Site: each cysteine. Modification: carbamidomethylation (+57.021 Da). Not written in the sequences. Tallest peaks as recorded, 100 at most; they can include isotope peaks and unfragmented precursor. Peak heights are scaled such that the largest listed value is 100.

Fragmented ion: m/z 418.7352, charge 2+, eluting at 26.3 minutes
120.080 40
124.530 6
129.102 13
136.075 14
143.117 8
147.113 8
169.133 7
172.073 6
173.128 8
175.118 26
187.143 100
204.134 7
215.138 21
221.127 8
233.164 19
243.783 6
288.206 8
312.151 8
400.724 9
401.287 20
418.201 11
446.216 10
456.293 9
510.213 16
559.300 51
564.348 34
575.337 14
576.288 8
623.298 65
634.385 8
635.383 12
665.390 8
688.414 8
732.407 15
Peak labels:
136.075  imm Y
172.073  b2
175.118  y1
288.206  y2
401.287  y3
564.348  y4
665.390  y5
Call: NGTYLLR 98%
Mods: none
Elemental formula: C37H61N11O11
Matched intensity: 19%
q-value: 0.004
Protein match: Tyrosine-protein phosphatase non-receptor type ptp-2 (ptp-2, G5EC24)

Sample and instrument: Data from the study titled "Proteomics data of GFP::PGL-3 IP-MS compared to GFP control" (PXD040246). Taxon: Caenorhabditis elegans. Recorded for this sample: material: embryos; treatment: heat stress (26 °C); extract: GFP-Trap immunoprecipitation. The peptides come from proteins digested with trypsin. For these measurements the instrument was Orbitrap Exploris 480 and fragmentation was done by HCD.